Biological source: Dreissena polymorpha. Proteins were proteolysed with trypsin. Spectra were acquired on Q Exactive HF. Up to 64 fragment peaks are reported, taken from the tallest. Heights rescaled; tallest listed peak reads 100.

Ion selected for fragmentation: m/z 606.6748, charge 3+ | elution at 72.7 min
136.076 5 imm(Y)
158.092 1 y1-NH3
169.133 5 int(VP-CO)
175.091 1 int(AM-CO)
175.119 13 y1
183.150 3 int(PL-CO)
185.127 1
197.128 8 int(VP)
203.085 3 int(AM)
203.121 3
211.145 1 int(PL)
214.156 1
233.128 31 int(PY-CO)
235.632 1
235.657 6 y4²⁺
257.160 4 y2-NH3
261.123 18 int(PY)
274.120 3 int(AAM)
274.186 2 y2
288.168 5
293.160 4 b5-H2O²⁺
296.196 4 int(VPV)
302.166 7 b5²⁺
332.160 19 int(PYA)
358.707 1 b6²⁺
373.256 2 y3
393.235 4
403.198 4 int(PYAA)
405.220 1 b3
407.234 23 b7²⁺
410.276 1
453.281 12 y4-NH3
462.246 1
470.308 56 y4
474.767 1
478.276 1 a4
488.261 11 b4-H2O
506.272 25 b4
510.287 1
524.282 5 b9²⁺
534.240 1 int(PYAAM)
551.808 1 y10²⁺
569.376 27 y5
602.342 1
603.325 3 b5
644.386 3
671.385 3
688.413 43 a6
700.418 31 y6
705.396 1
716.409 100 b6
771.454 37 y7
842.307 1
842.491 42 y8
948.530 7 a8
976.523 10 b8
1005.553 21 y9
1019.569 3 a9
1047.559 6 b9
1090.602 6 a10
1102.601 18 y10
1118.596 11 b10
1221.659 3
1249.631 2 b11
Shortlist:
1. RFTTPLPYAAMVPVVR (0.99)
Modifications: none; Precursor error: +0.2 ppm; Bond coverage: 13 of 15; From protein: Reelin (DPMN_004902, A0A9D4RW06); Taxon: Dreissena polymorpha; Observed mass: 1817.003 Da